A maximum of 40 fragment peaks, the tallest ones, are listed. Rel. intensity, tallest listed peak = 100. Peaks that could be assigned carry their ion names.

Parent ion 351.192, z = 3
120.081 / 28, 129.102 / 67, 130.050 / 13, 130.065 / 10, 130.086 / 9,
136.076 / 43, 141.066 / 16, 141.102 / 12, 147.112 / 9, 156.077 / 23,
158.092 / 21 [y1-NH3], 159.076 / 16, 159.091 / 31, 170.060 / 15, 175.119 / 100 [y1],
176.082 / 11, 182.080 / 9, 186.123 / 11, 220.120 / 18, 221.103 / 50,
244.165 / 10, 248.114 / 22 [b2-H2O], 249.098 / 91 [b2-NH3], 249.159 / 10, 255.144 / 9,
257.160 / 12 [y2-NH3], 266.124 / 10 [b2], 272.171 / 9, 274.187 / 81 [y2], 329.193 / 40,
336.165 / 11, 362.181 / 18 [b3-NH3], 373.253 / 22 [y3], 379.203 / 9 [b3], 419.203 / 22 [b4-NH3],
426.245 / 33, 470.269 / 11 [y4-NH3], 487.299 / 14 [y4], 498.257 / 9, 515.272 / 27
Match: QHLGENVVR
ID confidence: 99%
Mods: none
Chemical formula: C44H74N16O14
Share of listed intensity explained: 44%
Termini: one end was not made by the enzyme
Order not shown by the fragments: Q1-H2, G4-E5

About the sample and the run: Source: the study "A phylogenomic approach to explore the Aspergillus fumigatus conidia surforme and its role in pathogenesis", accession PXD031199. Trypsin shaving of the conidial surface of four Aspergillus species (A. fumigatus, A. fischeri, A. oerlinghausenensis, A. lentulus) in resting and swollen (4 h germinated) conidia. The aim is to find surface proteins unique to A. fumigatus. Three biological replicates per species. The protein sample was treated with trypsin for digestion. Spectra were acquired on Q Exactive HF.